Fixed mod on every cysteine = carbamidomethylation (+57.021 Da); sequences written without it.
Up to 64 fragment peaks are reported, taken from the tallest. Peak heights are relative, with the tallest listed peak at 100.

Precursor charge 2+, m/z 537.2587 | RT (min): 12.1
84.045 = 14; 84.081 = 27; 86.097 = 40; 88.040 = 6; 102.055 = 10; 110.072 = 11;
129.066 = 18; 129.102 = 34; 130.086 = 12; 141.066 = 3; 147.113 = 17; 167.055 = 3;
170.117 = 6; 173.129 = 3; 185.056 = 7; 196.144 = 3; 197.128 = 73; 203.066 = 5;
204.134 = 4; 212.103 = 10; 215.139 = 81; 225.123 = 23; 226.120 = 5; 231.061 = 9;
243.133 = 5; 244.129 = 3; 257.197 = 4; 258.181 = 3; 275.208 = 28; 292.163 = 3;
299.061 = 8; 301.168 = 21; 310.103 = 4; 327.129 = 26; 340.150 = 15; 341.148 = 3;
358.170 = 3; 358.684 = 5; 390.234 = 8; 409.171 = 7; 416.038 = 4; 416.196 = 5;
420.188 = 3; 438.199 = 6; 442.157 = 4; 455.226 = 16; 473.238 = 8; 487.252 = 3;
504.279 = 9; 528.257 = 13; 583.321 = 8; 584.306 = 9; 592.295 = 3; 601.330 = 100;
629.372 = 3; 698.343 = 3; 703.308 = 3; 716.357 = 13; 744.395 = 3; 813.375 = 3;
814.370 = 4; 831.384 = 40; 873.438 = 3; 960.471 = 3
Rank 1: EIDDPNDKK [almost certain, 99%]
Modifications: none | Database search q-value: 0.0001 | Source protein: CANX (MEDL_52461, A0A8S3U3S3) | Species: Mytilus edulis | Measured neutral mass: 1072.503 Da | Order taken from the database: E1-I2
Assignments:
- 601.330: y5
- 215.139: a2
- 86.097: imm(L/I)
- 831.384: y7
- 129.102: y1-H2O
- 275.208: y2
- 84.081: imm(K-NH3)
- 327.129: int(DPN)
- 225.123: b2-H2O
- 301.168: y5^2
- 147.113: y1
- 455.226: int(PNDK)
- 340.150: b3-H2O
- 84.045: imm(E-H2O)
- 716.357: y6
- 528.257: precursor-H2O^2
- 130.086: y1-NH3
- 102.055: a1
- 212.103: int(PN)
- 504.279: y4
- 231.061: int(DD)
- 584.306: y5-NH3
- 390.234: y3
- 583.321: y5-H2O
- 88.040: imm(D)
- 203.066: int(DD-CO)
- 243.133: b2
- 358.684: y6^2
- 416.196: y7^2
- 257.197: y2-H2O
- 442.157: int(DDPN)
- 813.375: y7-H2O
- 244.129: y4-NH3^2
- 358.170: int(NDK)
- 292.163: y5-H2O^2
- 698.343: y6-H2O
- 258.181: y2-NH3
- 487.252: y4-NH3

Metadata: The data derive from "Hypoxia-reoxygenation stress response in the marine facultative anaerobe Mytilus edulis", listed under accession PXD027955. The sample derives from Mytilus edulis. Recorded for this sample: material: digestive gland mitochondria; extract: phosphoprotein enrichment; treatment: hypoxia-reoxygenation (10 min anoxia, 15 min reoxygenation). Proteins were cut into peptides with trypsin. Measurements were performed with Q Exactive as the instrument.